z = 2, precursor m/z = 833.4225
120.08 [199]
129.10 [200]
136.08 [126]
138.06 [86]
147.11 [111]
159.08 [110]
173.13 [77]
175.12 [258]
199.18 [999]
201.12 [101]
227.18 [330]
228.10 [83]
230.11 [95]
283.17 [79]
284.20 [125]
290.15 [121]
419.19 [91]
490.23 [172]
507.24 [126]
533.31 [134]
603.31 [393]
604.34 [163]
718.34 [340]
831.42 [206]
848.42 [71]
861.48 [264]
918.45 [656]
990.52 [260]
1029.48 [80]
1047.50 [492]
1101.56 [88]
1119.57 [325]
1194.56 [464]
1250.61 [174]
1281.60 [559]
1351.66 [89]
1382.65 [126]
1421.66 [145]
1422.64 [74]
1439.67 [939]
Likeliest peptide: ILGTSFESLDLAEDR
Assignment confidence: 0.50
Other possibilities: IIGTSFESLDLAEDR (0.50)
These differ only by I and L, which have the same mass.
Observed mass: 1664.830 Da
Fragment ions for the first candidate: 120.08 = Imm-F; 159.08 = int. GT; 175.12 = y1; 199.18 = a2; 227.18 = b2; 284.20 = b3; 290.15 = y2; 419.19 = y3; 490.23 = y4; 603.31 = y5; 718.34 = y6; 831.42 = y7; 918.45 = y8; 1029.48 = y9-H2O; 1047.50 = y9; 1194.56 = y10; 1281.60 = y11; 1382.65 = y12; 1421.66 = y13-H2O; 1422.64 = y13-NH3; 1439.67 = y13
Looks chimeric with: LSDTMEEGTVASWLK, charge 2, m/z 833.90; its peaks: 147.11 = y1; 201.12 = b2; 533.31 = y4; 861.48 = y8; 990.52 = y9; 1119.57 = y10; 1250.61 = y11; 1351.66 = y12

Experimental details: The material is from Maribacter sp. MAR_2009_72. The sample: strain: MAR_2009_72 (DSM 29384); material: cells; medium: HaHa_100V with 0.3 g/L casamino acids; treatment: galactose; dose: 2 g/L; time: harvest at OD600 0.25. The digesting enzyme was trypsin. For these measurements the instrument was Q Exactive HF and fragmentation was done by HCD.